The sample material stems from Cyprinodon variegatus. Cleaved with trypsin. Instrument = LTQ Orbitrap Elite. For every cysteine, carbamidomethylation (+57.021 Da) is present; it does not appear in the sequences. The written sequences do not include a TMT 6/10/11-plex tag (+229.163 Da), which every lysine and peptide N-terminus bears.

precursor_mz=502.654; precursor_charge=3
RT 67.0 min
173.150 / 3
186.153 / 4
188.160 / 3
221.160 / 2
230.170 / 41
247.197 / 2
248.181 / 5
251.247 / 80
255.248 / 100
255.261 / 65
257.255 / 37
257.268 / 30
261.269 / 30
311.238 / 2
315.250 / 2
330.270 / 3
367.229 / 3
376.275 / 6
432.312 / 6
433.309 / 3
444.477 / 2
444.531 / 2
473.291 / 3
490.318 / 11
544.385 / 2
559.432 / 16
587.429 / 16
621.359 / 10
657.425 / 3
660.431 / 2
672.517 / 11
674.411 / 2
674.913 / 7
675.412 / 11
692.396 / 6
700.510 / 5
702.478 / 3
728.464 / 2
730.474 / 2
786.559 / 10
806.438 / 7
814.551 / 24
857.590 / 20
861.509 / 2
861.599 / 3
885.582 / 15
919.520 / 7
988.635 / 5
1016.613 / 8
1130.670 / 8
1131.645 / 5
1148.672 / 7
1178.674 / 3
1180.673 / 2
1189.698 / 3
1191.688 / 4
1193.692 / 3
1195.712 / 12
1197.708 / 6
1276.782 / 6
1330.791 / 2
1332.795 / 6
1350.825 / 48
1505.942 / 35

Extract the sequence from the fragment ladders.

The precursor at m/z 502.654, charge 3+, has a neutral mass of 1504.940 Da.

y-ion series, C-terminus onward, starting at 19.018 (water plus a proton):
y1 376.275: +357.257 = K(+229.16)
y2 490.318: +114.043 = N
y3 621.359: +131.041 = M
y4 692.396: +71.037 = A
y5 806.438: +114.042 = N
y6 919.520: +113.082 = L/I
Subtracting the last y ion from MH+: 586.43 = K(+229.16) with the terminal +229.16

b series | from N-terminus | start H+ (1.007):
b1 587.429: +586.422 = K(+229.16) with the terminal +229.16
b2 700.510: +113.081 = L/I
b3 814.551: +114.041 = N
b4 885.582: +71.031 = A
b6 1130.670: +245.088 = possibly M + N (order not shown)
Gap from the last b ion to MH+ - H2O: 357.27 = K(+229.16)

Result: KLNAMNK, 1504.937 Da (calculated). The steps do not tell L from I, so the letters chosen there are not shown by the ladders.

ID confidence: 0.99
Assignments:
ion	m/z
whole tag	230.170
prec	1505.942
b(3)	814.551
a(4)	857.590
a(1)	559.432
b(1)	587.429
b(4)	885.582
a(2)	672.517
y(2)	490.318
y(3)	621.359
a(3)	786.559
b(6)	1130.670
y(5)	806.438
y(6)	919.520
y(1)	376.275
y(4)	692.396
b(2)	700.510
y(2)-NH3	473.291